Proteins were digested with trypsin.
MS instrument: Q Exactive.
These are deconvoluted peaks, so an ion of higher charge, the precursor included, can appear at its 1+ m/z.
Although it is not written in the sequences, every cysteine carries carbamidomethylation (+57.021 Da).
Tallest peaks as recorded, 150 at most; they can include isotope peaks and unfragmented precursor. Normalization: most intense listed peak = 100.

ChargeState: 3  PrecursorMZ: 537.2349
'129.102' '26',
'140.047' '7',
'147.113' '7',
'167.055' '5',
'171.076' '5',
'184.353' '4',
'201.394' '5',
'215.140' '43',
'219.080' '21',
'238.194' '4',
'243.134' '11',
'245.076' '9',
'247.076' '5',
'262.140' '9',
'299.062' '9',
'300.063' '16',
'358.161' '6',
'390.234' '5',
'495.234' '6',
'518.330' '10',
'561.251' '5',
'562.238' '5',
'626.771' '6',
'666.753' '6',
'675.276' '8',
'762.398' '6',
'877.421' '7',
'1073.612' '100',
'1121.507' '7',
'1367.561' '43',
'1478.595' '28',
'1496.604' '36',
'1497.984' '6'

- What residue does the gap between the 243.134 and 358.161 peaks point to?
  Observed difference: 115.027. Matching residue: aspartate (D). Residue mass: 115.027.

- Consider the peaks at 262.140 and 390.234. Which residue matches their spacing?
  It works out to 128.094, which fits lysine (K) (residue mass 128.095).

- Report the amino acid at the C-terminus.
  It is lysine (K).

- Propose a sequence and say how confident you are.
  IEDMDEDEDKKDK (0.99)

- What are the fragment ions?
  y1-H2O at 129.102, y1 at 147.113, a2 at 215.140, internal-DM-CO at 219.080, b2 at 243.134, internal-ED at 245.076, internal-DM at 247.076, y2 at 262.140, b3 at 358.161, y3 at 390.234, y4 at 518.330, y9++ at 561.251, y10++ at 626.771, y11-H2O++ at 675.276, y6 at 762.398, y7 at 877.421, y11 at 1367.561, y12-H2O at 1478.595, y12 at 1496.604